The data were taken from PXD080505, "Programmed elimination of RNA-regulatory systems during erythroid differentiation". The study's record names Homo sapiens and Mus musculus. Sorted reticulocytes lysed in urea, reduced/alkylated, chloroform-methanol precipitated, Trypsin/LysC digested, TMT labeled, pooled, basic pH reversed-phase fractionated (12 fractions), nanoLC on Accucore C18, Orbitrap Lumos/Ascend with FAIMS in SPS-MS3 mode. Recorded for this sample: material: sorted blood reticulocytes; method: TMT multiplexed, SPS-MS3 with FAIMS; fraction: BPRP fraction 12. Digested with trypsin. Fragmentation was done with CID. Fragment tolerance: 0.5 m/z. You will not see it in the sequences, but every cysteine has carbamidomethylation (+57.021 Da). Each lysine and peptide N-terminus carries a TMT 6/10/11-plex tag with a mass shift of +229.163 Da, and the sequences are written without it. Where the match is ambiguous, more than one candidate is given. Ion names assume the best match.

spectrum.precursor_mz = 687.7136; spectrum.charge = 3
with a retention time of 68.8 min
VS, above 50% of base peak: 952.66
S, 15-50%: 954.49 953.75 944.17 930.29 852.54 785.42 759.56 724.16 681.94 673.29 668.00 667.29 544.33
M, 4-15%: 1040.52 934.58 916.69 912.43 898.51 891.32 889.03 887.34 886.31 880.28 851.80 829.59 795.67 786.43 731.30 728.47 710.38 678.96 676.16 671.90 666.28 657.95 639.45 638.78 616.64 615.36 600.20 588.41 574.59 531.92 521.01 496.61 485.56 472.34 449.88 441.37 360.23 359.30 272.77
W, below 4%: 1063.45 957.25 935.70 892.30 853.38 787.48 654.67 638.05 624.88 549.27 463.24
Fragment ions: no ion series assigned
Proposed peptides: unassigned
Observed mass: 2060.119 Da